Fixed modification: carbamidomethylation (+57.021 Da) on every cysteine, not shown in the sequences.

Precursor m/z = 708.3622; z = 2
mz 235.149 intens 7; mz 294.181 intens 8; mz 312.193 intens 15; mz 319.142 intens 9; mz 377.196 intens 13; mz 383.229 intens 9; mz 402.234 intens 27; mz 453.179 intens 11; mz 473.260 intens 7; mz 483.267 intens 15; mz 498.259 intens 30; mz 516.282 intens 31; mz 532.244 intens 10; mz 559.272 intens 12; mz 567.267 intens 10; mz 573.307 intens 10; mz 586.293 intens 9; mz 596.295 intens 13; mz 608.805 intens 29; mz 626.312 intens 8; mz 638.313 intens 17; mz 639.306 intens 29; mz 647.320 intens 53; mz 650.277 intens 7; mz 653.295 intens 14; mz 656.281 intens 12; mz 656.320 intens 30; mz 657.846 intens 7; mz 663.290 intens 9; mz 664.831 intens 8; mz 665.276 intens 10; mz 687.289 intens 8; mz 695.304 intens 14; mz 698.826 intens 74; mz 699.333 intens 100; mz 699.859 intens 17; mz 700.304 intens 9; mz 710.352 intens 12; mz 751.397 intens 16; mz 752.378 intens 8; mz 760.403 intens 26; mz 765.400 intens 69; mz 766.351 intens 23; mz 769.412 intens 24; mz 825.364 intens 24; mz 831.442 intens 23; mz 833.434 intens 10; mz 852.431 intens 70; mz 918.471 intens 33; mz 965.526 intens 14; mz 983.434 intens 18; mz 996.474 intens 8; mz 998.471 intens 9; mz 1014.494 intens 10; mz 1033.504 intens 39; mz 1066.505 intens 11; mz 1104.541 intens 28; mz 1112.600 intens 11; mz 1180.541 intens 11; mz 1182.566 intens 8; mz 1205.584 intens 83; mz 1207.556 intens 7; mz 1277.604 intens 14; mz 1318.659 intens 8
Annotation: 402.234 -> y4, 516.282 -> y5 +N, 647.320 -> y6 +M, 760.403 -> y7 +I, 831.442 -> y8 +A, 918.471 -> y9 +S, 1033.504 -> y10 +D, 1104.541 -> y11 +A, 1205.584 -> y12 +T, 1318.659 -> y13 +I, 312.193 -> b3 +PIT, 383.229 -> b4 +A, 498.259 -> b5 +D, 656.320 -> b7 +SA, 769.412 -> b8 +I, 1014.494 -> b10 +MN, 294.181 -> b3-H2O, 638.313 -> b7-H2O, 751.397 -> b8-H2O, 996.474 -> b10-H2O, 699.859 -> prec-NH3++
ID: PITADSAIMNPASK 99%
Monoisotopic mass: 1414.7126 Da
Error: -2.0 ppm
Share of listed intensity explained: 41%
Measured neutral mass: 1414.710 Da

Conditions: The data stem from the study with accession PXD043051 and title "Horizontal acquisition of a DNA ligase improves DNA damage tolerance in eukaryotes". Material from Adineta vaga was analysed. The protein sample was treated with trypsin for digestion. Source instrument: timsTOF Pro.